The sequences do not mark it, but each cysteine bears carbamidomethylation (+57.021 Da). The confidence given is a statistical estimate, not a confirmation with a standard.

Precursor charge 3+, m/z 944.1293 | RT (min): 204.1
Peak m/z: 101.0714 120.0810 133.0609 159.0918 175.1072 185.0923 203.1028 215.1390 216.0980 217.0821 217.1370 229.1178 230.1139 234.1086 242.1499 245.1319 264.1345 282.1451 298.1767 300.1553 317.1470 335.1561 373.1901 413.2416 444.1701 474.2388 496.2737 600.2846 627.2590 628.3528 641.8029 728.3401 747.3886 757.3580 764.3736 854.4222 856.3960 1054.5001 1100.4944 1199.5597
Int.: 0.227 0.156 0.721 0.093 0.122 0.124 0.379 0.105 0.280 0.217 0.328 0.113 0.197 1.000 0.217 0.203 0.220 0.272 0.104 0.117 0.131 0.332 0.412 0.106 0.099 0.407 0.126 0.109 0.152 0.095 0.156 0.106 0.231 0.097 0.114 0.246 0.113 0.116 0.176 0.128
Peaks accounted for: immonium Q at 101.07, y1 at 133.06, internal TT-CO at 175.11, internal TT-H2O at 185.09, internal TT at 203.10, internal TL at 215.14, y2-H2O at 216.10, y2-NH3 at 217.08, a2 at 217.14, internal DL at 229.12, internal QT at 230.11, y2 at 234.11, internal IQ at 242.15, b2 at 245.13, internal ADL at 300.16, y3-H2O at 317.15, y3 at 335.16, b3 at 373.19, internal PTTL at 413.24, internal QADE at 444.17, b4 at 474.24, internal PDADLD at 627.26, y7 at 747.39, b7 at 757.36, b10 at 1100.49, b11 at 1199.56
Hits:
  MIQTPDADLDVTNIIQADEPTTLTTN (prob. 0.90)
Modifications: none; Chemical formula: C119H196N30O47S; Monoisotopic mass: 2829.3590 Da; Precursor mass error: +2.5 ppm; Intensity explained: 77%; Protein: Aminoacyl tRNA synthase complex-interacting multifunctional protein 2 (AIMP2, Q13155); Taxon: Homo sapiens

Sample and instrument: The sample was obtained from Homo sapiens. Recorded for this sample: material: breast tumour tissue (FFPE) spiked with super-SILAC mix. MS/MS fragmentation: HCD.